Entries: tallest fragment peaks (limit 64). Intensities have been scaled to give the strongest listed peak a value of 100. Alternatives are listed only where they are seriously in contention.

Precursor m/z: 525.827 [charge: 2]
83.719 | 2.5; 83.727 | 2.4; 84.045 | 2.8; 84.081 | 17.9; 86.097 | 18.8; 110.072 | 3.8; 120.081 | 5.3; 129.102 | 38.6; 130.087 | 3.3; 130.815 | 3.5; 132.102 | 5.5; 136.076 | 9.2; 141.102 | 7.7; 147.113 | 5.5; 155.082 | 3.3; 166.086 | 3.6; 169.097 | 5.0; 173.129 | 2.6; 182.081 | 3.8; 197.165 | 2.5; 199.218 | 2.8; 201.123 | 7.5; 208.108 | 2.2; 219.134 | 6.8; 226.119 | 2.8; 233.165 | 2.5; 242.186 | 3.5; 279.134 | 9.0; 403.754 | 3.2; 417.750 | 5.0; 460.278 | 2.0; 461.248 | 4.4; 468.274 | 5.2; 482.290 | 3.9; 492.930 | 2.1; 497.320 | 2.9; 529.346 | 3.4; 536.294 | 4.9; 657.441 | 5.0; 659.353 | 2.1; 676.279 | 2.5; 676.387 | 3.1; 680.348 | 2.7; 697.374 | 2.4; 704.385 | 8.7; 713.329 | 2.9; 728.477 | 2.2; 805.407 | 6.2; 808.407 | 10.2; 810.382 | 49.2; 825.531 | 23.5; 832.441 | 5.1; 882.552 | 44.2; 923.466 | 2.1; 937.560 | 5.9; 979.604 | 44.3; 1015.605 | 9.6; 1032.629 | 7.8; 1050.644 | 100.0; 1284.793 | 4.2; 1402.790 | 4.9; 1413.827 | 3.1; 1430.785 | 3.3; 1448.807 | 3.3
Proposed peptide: APGPAKARVAL - very high
Calculated mass: 1049.6346 Da | Share of listed intensity explained: 49% | Bonds covered: 7 of 10 | Neutral mass: 1049.639 Da | Order not fixed by the main ion series: A7-A10
Annotation:
mz,ion
1050.644,parent
979.604,y10
882.552,y9
825.531,y8
86.097,L/I immonium
84.081,K-NH3 immonium
141.102,a2
132.102,y1
657.441,y6
169.097,b2
529.346,y5
226.119,b3
208.108,b3-H2O
728.477,y7
460.278,b10^2

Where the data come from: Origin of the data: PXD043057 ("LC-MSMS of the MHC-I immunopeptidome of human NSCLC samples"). The material is from Homo sapiens. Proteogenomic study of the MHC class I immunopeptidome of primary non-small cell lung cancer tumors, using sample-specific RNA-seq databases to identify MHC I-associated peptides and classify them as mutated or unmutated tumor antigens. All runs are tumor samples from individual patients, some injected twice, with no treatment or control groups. Sample details: material: lung tumor tissue; clinical group: non-small cell lung carcinoma; extract: MHC class I immunoprecipitation (W6/32), eluted peptides. The workflow contained no protease digestion step. The experiment used orbitrap as its mass spectrometer.